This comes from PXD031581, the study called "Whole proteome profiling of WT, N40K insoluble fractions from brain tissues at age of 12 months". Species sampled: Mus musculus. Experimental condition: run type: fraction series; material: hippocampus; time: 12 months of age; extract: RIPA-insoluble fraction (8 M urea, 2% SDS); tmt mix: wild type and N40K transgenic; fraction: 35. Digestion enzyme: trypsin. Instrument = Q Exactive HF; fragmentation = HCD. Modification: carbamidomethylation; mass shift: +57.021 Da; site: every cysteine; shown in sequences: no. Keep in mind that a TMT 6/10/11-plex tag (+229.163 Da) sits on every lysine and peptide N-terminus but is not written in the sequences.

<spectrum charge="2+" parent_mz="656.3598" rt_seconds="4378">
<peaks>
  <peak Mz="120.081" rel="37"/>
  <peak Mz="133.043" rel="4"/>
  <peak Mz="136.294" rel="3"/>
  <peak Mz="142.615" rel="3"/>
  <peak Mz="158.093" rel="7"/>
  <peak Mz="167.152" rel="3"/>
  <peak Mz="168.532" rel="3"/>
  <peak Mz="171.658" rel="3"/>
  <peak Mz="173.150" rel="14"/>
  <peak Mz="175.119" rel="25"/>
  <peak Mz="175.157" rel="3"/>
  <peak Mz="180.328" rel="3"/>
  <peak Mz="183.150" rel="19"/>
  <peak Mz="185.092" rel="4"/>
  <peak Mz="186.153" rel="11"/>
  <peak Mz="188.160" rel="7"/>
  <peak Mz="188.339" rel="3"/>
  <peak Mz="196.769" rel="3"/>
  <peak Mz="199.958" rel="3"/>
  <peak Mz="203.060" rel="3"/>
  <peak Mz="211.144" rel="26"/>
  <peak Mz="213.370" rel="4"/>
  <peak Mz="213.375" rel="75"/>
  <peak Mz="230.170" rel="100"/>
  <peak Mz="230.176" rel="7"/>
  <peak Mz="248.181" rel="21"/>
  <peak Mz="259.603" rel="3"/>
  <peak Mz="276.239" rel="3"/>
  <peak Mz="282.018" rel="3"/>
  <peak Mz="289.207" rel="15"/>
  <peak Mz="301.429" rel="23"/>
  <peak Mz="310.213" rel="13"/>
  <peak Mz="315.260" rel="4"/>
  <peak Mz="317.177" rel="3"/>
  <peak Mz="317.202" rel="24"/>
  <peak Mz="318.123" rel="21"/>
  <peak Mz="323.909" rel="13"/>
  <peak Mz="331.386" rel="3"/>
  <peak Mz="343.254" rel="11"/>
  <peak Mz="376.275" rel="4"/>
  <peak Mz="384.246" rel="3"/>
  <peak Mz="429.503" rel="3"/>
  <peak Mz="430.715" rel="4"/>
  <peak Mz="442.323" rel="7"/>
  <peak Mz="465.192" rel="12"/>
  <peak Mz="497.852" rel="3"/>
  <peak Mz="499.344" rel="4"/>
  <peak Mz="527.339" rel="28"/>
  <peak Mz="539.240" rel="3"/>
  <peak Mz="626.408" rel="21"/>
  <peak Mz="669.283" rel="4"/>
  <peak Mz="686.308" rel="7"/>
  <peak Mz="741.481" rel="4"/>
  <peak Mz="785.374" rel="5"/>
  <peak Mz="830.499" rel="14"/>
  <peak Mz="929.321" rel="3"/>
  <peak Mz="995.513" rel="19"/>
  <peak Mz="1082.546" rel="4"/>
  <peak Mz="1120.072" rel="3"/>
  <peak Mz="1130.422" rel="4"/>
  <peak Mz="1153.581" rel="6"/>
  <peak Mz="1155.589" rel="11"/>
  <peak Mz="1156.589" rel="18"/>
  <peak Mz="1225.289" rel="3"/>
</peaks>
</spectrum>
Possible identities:
1. SPLVFGFCR (99%)
Chemical formula: C58[13C]4H95N14[15N]O14S | Calculated mass: 1310.7008 Da | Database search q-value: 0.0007 | Neutral mass: 1310.705 Da | Residues the ladder does not order: P2-L3, F7-C8
Fragment matches: 175.119 is y(1)+ | 539.240 is y(4)+ | 686.308 is y(5)+ | 785.374 is y(6)+ | 995.513 is y(8)+ | 317.202 is b(1)+ | 527.339 is b(3)+ | 626.408 is b(4)+ | 830.499 is b(6)+ | 158.093 is y(1)-NH3+ | 318.123 is y(2)-NH3+ | 465.192 is y(3)-NH3+ | 669.283 is y(5)-NH3+ | 289.207 is a(1)+ | 499.344 is a(3)+ | 310.213 is int(PLV) | 120.081 is immonium F | 133.043 is immonium C(cam) | 230.170 is whole tag